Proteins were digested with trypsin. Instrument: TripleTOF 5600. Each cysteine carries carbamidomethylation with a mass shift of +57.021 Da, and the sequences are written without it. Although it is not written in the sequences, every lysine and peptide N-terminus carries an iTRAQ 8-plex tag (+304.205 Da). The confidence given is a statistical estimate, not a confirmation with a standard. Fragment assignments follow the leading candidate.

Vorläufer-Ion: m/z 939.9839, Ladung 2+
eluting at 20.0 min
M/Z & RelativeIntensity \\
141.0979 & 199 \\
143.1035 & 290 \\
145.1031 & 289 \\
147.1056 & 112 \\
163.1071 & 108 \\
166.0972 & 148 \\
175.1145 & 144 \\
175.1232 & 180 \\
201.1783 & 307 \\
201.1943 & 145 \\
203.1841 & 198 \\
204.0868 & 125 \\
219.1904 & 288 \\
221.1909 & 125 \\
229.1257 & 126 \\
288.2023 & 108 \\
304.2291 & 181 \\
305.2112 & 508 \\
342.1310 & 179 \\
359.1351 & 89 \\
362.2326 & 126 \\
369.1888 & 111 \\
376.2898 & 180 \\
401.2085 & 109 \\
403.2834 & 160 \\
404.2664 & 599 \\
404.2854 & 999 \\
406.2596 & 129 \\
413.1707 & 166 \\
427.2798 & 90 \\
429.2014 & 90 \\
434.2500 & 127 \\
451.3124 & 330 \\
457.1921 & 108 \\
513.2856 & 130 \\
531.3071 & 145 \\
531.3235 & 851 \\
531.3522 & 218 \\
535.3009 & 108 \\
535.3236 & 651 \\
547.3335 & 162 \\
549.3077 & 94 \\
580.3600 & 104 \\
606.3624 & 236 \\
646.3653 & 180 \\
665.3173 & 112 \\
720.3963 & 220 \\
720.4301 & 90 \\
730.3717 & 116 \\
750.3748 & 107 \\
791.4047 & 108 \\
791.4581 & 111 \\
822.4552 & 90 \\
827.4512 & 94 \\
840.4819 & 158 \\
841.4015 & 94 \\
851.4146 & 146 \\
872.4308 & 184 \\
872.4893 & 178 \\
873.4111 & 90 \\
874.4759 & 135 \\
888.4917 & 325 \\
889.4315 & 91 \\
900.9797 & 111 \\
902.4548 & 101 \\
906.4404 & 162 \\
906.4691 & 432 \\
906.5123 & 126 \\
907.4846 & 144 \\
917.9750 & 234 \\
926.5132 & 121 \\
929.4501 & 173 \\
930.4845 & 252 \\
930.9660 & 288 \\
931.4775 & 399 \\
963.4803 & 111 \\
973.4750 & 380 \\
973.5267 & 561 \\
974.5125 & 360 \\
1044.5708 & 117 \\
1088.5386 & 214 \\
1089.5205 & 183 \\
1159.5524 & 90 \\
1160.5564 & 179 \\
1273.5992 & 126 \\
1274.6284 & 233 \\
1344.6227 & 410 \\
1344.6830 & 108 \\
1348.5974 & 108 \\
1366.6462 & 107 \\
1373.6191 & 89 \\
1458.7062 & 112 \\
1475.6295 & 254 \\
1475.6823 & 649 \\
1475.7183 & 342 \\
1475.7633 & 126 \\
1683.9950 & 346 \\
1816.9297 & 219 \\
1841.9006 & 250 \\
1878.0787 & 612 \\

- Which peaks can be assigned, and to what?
  531.32 = y5, 872.43 = y8, 1088.54 = y10, 1159.55 = y11, 1273.60 = y12, 1344.62 = y13, 1475.68 = y14, 404.29 = b1, 535.32 = b2, 606.36 = b3, 720.40 = b4, 906.47 = b6, 229.13 = y2-NH3, 889.43 = b6-NH3, 376.29 = a1, 930.97 = parent-H2O++, 931.48 = parent-NH3++, 342.13 = internal-PED, 429.20 = internal-EDAL, 305.21 = intact tag

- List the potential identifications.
  - VMANADTPEDALTAR, high

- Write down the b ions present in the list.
  b1, b2, b3, b4 and b6.